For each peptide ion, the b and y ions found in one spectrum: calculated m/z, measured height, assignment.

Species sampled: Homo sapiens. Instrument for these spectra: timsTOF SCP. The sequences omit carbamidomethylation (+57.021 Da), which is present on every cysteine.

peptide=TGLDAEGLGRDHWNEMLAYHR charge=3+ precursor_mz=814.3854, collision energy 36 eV
387.187 : 659 b4
659.362 : 460 y5
814.381 : 999 y12++
814.394 : 779 b9
891.897 : 833 b16++
1027.984 : 613 y17++
1085.498 : 500 y18++

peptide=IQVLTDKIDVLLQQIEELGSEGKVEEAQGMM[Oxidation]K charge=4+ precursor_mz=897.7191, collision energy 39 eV
242.150 : 479 b2
341.218 : 809 b3
482.210 : 446 y4
610.269 : 776 y5
619.871 : 809 b11++
681.306 : 850 y6
810.348 : 248 y7
869.903 : 818 y16++
934.424 : 999 y17++
990.966 : 883 y18++
1125.651 : 330 b10
1175.567 : 710 y21++

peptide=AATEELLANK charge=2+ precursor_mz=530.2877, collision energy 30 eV
261.156 : 999 y2
332.193 : 852 y3
445.277 : 465 y4
502.214 : 271 b5
558.361 : 767 y5
687.404 : 426 y6
728.383 : 387 b7
816.446 : 333 y7
917.494 : 70 y8

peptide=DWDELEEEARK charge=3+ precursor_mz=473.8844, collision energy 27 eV
302.114 : 297 b2
374.251 : 400 y3
381.193 : 457 y6++
437.735 : 528 y7++
503.294 : 584 y4
559.770 : 712 y9++
632.336 : 999 y5
652.810 : 85 y10++
659.267 : 420 b5
761.379 : 254 y6
874.463 : 382 y7
1118.532 : 452 y9

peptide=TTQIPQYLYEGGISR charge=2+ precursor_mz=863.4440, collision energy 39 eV
262.151 : 481 y2
331.161 : 999 b3
444.245 : 317 b4
489.278 : 718 y5
541.298 : 164 b5
618.321 : 262 y6
669.357 : 259 b6
781.384 : 190 y7
832.420 : 87 b7
894.468 : 193 y8
945.504 : 244 b8
1057.531 : 124 y9
1108.567 : 146 b9
1185.590 : 197 y10
1282.643 : 350 y11

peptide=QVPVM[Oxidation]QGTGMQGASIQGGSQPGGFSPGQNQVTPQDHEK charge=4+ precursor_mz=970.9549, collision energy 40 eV
325.187 : 743 b3
377.180 : 999 y6++
413.214 : 919 y3
427.704 : 999 y7++
571.291 : 640 b5
753.353 : 368 y6
961.953 : 735 y18++
1098.009 : 608 y21++
1126.520 : 543 y22++
1247.091 : 975 y24++

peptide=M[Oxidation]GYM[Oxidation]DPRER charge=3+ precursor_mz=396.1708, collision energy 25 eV
230.635 : 444 y3++
279.161 : 999 y4++
304.162 : 290 y2
336.675 : 412 y5++
368.127 : 87 b3
410.193 : 506 y6++
520.235 : 175 y8++
630.190 : 356 b5

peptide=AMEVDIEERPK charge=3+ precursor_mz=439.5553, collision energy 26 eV
244.166 : 129 y2
332.127 : 227 b3
386.222 : 387 y6++
400.267 : 252 y3
443.735 : 58 y7++
493.269 : 332 y8++
529.309 : 412 y4
557.791 : 492 y9++
623.311 : 270 y10++
658.352 : 575 y5
771.436 : 332 y6
886.463 : 999 y7
985.531 : 163 y8

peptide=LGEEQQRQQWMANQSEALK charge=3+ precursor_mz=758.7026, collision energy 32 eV
429.198 : 651 b4
485.241 : 689 b8++
496.247 : 696 y9++
547.309 : 563 y5
549.270 : 600 b9++
642.310 : 430 b10++
653.316 : 525 y11++
675.367 : 240 y6
685.315 : 538 b6
707.830 : 885 b11++
743.349 : 999 b12++
789.410 : 487 y7
795.396 : 519 y13++
800.370 : 569 b13++
859.426 : 329 y14++
860.447 : 379 y8
864.400 : 626 b14++
923.455 : 424 y15++
987.976 : 696 y16++
991.488 : 221 y9
1081.008 : 506 y18++
1097.533 : 348 b9
1177.567 : 386 y10

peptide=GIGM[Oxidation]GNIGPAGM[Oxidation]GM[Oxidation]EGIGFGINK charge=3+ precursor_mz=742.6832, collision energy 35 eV
261.156 : 857 y2
374.240 : 661 y3
374.721 : 797 y7++
375.170 : 736 b4
431.261 : 142 y4
432.191 : 486 b5
546.234 : 702 b6
578.330 : 635 y5
635.351 : 554 y6
643.299 : 358 y12++
659.318 : 446 b7
671.810 : 540 y13++
707.329 : 770 y14++
716.340 : 344 b8
748.435 : 270 y7
755.855 : 878 y15++
784.366 : 999 y16++
805.457 : 601 y8
840.908 : 648 y17++
884.429 : 425 b10
926.440 : 688 y19++
934.499 : 493 y9
941.451 : 196 b11
999.958 : 500 y20++
1028.469 : 452 y21++
1138.556 : 459 y11

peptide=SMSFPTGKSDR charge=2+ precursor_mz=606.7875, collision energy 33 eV
306.112 : 999 b3
377.178 : 633 y3
550.233 : 522 b5
562.294 : 611 y5
663.342 : 755 y6
760.395 : 599 y7
907.463 : 755 y8
994.495 : 788 y9

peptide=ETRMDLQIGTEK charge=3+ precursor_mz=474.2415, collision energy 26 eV
274.158 : 514 y5++
377.203 : 285 y3
434.225 : 268 y4
437.708 : 405 b7++
518.239 : 451 b4
547.309 : 999 y5
573.285 : 240 b10++
633.266 : 639 b5
675.367 : 422 y6
746.350 : 434 b6
874.409 : 388 b7
903.478 : 502 y8

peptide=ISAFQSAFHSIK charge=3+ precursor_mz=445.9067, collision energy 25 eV
395.216 : 999 y7++
484.288 : 596 y4
532.780 : 789 y9++
568.298 : 693 y10++
611.814 : 619 y11++
631.356 : 340 y5
702.393 : 517 y6
789.425 : 397 y7
917.484 : 386 y8

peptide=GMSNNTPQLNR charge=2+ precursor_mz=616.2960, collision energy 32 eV
402.246 : 974 y3
605.235 : 621 b6
627.357 : 999 y5
728.405 : 672 y6
842.448 : 781 y7
956.491 : 395 y8
1043.523 : 504 y9